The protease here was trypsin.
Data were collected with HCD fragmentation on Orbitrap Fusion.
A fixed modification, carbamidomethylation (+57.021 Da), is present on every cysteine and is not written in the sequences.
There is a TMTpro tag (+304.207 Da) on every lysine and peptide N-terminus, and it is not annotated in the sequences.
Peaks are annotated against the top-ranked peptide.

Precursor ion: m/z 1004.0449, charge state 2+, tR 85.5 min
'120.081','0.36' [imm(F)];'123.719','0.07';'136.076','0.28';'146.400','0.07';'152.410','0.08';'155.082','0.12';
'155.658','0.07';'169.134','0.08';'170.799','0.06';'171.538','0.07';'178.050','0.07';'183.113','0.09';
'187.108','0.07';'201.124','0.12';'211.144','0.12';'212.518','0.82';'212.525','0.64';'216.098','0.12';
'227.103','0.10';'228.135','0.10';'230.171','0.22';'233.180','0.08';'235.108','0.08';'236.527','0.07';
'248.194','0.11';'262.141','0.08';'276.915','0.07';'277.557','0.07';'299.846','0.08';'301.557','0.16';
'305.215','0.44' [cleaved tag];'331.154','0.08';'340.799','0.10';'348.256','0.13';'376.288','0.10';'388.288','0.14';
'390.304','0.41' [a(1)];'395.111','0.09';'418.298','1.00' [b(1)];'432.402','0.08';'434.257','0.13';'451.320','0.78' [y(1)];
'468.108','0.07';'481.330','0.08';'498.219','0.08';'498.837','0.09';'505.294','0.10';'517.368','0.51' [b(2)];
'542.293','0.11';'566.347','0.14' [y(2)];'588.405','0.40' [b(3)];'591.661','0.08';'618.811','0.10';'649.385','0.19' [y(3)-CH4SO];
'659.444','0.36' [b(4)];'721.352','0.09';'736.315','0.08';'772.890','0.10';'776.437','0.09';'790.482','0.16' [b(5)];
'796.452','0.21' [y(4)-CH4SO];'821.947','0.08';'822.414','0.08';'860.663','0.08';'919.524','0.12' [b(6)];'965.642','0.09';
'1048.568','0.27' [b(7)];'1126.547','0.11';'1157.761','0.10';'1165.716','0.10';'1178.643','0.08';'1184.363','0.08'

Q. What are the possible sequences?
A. LVAAMEEVFM(+15.99)DK
Match confidence: 99%
Other contenders: none found